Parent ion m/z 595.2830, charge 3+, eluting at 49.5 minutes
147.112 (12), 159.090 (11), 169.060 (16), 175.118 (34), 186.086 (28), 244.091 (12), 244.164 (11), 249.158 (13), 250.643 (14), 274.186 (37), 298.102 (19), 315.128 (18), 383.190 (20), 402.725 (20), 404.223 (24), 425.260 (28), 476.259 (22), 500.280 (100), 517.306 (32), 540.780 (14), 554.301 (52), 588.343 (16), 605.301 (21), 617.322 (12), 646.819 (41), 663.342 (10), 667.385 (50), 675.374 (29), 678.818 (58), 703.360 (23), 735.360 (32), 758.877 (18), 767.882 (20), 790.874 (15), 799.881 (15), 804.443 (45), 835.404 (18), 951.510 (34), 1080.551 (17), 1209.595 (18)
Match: ANELM[Oxidation]EEFHIEHLR
Confidence: 0.99
Theoretical neutral mass: 1782.8359 Da
Error: -4.9 ppm
Explained intensity: 63%
Bond coverage: 11 of 13
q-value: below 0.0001
Precursor neutral mass: 1782.827 Da
Order not shown by the fragments: A1-N2, H12-L13
Fragment matches: 169.060 = b2-17 | 175.118 = y1 | 186.086 = b2 | 244.091 = int. NE | 298.102 = b3-17 | 315.128 = b3 | 402.725 = y6^2 | 425.260 = y3 | 476.259 = y7^2 | 540.780 = y8^2 | 554.301 = y4 | 605.301 = y9^2 | 646.819 = y10-64^2 | 667.385 = y5 | 678.818 = y10^2 | 703.360 = y11-64^2 | 735.360 = y11^2 | 767.882 = y12-64^2 | 790.874 = y12-18^2 | 799.881 = y12^2 | 804.443 = y6 | 951.510 = y7 | 1080.551 = y8 | 1209.595 = y9

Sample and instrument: Digestion protease: trypsin. The measurements used Orbitrap Fusion Lumos as the mass spectrometer and HCD for fragmentation.